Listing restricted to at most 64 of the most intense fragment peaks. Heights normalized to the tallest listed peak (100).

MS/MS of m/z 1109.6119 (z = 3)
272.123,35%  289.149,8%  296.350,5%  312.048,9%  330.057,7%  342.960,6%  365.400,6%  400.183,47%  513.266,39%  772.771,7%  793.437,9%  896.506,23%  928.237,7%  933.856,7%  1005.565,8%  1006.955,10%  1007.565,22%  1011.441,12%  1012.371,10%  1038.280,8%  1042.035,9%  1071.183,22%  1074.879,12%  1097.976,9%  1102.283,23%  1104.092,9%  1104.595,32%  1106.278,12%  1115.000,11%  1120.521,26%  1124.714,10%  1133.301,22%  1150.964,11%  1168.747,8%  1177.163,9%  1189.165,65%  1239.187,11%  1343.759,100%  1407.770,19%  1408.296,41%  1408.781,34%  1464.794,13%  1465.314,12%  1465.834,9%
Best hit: (fo)-SVGQIQPLVGLSQSALSQHLAVLRDEGVVAAR
P(correct): 40%
Precursor neutral mass: 3325.814 Da
Peak identities:
m/z 1104.092: y21 2+
m/z 1189.165: y23 2+ +GL
m/z 1343.759: y26 2+ +PLV
m/z 1407.770: y27 2+ +Q
m/z 272.123: b3 +(fo)-SVG
m/z 400.183: b4 +Q
m/z 513.266: b5 +I
m/z 1007.565: b10

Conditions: The material is from Caulobacter vibrioides NA1000. Cells lysed by pressure disruption, TCA/acetone protein precipitation, Lys-C/trypsin digestion, SCX fractionation, Fe-IMAC phosphopeptide enrichment; nano-LC C18 reversed phase, Q Exactive data-dependent MS/MS, positive mode. Recorded for this sample: strain: NA1000; material: cells; genotype: wild type; time: exponential phase; medium: PYE; extract: SCX fraction, IMAC phosphopeptide enrichment. The digest was prepared with trypsin. Acquired on Q Exactive with HCD.